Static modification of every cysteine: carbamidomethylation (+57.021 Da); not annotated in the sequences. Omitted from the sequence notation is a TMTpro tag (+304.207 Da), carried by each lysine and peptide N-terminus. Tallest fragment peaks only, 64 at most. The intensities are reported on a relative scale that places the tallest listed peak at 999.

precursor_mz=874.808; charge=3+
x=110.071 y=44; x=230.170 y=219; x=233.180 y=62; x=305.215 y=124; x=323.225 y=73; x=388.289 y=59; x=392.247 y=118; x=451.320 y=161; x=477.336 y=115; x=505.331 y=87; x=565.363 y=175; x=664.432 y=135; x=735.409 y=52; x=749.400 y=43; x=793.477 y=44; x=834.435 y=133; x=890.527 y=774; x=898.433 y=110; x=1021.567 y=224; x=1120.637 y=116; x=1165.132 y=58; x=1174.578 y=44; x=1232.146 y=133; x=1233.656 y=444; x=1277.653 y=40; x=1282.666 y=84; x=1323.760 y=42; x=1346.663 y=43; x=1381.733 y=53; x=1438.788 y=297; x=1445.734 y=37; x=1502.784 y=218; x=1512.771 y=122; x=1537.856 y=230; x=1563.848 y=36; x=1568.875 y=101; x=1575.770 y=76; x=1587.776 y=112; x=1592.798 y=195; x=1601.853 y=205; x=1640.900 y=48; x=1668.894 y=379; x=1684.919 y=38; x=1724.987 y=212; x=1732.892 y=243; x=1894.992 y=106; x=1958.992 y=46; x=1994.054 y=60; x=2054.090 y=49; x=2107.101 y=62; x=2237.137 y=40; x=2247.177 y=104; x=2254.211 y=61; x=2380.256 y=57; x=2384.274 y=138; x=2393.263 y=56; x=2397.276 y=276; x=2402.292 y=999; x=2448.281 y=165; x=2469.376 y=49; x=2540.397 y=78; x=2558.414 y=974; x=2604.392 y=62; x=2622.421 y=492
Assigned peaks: 451.32: y1, 565.36: y2, 664.43: y3, 793.48: y4, 890.53: y5, 1021.57: y6, 1120.64: y7, 1724.99: y10, 392.25: b1, 505.33: b2, 898.43: b5, 1502.78: b8, 1601.85: b9, 1732.89: b10, 1958.99: b12, 2054.09: y13-CH4SO, 834.44: b5-CH4SO, 1323.76: b7-CH4SO, 1438.79: b8-CH4SO, 1537.86: b9-CH4SO, 1668.89: b10-CH4SO, 1894.99: b12-CH4SO, 1994.05: b13-CH4SO, 477.34: a2, 2622.42: p, 305.22: whole tag
Peptide: SIM(ox)MDGKDVMPEVNK
Certainty: 0.55
Not ruled out: SIMM(ox)DGKDVMPEVNK - 0.40
Same sequence; the site is what is uncertain.
Taxon: Rattus norvegicus; Observed mass: 2621.402 Da

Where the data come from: Derived from Rattus norvegicus. Sample details: material: hippocampus; time: young adult (8 weeks old at start); tmt mix: ethanol gavage and water gavage rats; fraction: 6. Proteins were cut into peptides with trypsin. Measurements were performed with Q Exactive HF as the instrument.